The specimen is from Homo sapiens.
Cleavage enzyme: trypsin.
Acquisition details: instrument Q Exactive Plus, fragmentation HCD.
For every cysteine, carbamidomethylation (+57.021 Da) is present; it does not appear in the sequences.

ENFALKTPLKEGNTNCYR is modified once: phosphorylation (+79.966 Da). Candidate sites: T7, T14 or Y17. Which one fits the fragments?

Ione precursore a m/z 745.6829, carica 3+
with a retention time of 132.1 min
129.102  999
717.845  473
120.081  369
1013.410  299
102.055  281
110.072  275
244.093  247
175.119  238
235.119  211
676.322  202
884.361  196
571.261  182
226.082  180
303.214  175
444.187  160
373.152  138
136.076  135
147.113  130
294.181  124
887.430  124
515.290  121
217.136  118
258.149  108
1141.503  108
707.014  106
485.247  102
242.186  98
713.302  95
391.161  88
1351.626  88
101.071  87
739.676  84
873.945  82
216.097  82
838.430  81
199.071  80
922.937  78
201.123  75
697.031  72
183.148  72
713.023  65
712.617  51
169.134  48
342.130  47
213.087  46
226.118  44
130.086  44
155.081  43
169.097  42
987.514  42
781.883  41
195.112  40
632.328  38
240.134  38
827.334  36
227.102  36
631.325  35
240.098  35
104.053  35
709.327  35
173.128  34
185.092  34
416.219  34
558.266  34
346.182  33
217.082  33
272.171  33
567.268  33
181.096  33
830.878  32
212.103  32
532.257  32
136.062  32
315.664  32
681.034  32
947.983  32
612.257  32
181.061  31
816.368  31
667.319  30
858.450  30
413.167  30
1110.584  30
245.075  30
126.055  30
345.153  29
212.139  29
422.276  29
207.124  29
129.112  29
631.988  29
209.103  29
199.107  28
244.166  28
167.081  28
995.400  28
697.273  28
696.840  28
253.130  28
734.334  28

Supporting ion data: y11++ at 676.322, y7 at 884.361 and y8 at 1013.410. Fit: T7, not T14. Ion(s) y11++ at 676.322, y7 at 884.361 and y8 at 1013.410: match for T7, no match for Y17. The answer is T7, corresponding to ENFALKT[+79.9663]PLKEGNTNCYR.

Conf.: confident
Fragment annotation:
a1: 102.055
F immonium: 120.081
R immonium: 129.112
Y immonium: 136.076
y1: 175.119
a2: 216.097
b2-H2O: 226.082
int. LK: 242.186
b2: 244.093
b3-H2O: 373.152
b3: 391.161
b4-H2O: 444.187
y9++: 571.261
y4: 612.257
y11++: 676.322
precursor-H3PO4+++: 713.023
y5: 713.302
y12-H3PO4++: 717.845
precursor-H2O+++: 739.676
y13-H3PO4++: 781.883
y6: 827.334
y13++: 830.878
y14-H3PO4++: 838.430
y15-H3PO4++: 873.945
y7: 884.361
y14++: 887.430
y15++: 922.937
y8-H2O: 995.400
y8: 1013.410
y9: 1141.503
y11: 1351.626